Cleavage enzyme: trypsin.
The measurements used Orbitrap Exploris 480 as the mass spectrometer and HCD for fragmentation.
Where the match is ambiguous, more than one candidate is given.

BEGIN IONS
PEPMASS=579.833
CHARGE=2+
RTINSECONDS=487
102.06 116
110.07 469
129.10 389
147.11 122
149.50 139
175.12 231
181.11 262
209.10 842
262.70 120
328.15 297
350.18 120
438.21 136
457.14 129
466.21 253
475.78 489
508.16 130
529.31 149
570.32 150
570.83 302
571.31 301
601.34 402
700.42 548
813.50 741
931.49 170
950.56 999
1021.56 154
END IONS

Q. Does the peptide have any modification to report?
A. No, there is none to report.

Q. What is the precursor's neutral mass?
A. Subtract 1.00728 from the m/z and multiply the result by 2: 1157.651 Da.

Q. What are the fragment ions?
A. y1 +R (175.12), y5 (601.34), y6 +V (700.42), y7 +L (813.50), y8 +H (950.56), y8++ (475.78), b2 +HA (209.10), b3-H2O (328.15), a2 (181.11), parent-H2O++ (570.83), parent-NH3++ (571.31), imm H (110.07)

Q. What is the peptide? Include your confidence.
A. HAHLVANIQR 0.99

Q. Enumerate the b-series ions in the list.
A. b2.

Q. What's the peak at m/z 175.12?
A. The peak at m/z 175.12 is y1: the last residue (R), charge 1+.

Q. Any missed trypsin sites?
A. Count: 0.

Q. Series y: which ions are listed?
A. y1, y5, y6, y7 and y8.